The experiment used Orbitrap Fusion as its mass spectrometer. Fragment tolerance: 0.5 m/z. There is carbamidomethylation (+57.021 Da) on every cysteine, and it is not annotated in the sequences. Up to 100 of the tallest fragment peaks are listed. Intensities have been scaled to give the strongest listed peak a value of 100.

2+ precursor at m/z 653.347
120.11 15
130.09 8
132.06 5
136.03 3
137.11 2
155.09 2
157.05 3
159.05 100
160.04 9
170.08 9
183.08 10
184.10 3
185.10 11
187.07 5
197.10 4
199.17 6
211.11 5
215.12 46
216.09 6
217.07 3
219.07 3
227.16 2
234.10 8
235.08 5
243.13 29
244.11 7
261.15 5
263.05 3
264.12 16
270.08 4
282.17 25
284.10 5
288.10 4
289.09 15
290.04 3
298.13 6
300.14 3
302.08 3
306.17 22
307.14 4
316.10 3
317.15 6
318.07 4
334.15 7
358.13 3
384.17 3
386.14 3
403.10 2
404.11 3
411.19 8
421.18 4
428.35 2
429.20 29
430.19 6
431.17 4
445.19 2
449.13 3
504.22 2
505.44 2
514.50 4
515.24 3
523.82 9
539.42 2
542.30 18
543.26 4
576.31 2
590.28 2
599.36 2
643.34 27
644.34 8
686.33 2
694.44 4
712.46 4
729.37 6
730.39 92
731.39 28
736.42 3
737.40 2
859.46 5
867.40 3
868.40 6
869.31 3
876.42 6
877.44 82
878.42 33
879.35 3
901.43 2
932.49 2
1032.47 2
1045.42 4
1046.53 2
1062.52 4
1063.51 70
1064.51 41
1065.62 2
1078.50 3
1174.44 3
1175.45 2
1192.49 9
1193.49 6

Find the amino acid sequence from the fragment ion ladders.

The neutral mass calculated from the precursor m/z 653.347 and charge 2+ is 1304.679 Da.

Here is the y series, read from the C-terminus and starting from water plus a proton (19.018):
y? 185.10: +166.08 = a stretch that the mass alone does not identify
y? 282.17: +97.07 = P
y? 542.30: +260.13 = possibly E + M, or F + L/I, or L/I + M(+15.99), or P + Y
y? 643.34: +101.04 = T
y? 730.39: +87.05 = S
y? 877.44: +147.05 = F
y? 1063.51: +186.07 = W
y? 1192.49: +128.98 = E
MH+ exceeds the last y ion by 113.20, corresponding to L/I

From the N-terminus, the b series, with one proton (1.007) as its origin:
b2 243.13: +242.12 = possibly E + L/I, or K/Q + N
b4 576.31: +333.18 = possibly F + W, or M(+15.99) + W

The steps fix LEWFST[gap 260.13]P[gap 166.08], where a mass stands for residues that they leave open. Each L may be isoleucine.

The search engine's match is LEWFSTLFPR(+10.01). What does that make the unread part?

The gap of 260.13 is LF, calculated 260.152.
The gap of 166.08 is R(+10.01), calculated 166.109.
Whole peptide: calculated 1304.679 Da, measured 1304.679.

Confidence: 99%
Peaks accounted for:
120.11 → imm F
159.05 → imm W
185.10 → y1+
215.12 → a2+
243.13 → b2+
264.12 → y2-H2O+
282.17 → y2+
429.20 → b3+ or y3+
542.30 → y4+
543.26 → y4+ isotope
576.31 → b4+
643.34 → y5+
712.46 → y6-H2O+
730.39 → y6+
731.39 → y6+ isotope
877.44 → y7+
878.42 → y7+ isotope
1063.51 → y8+
1064.51 → y8+ isotope
1192.49 → y9+
1193.49 → y9+ isotope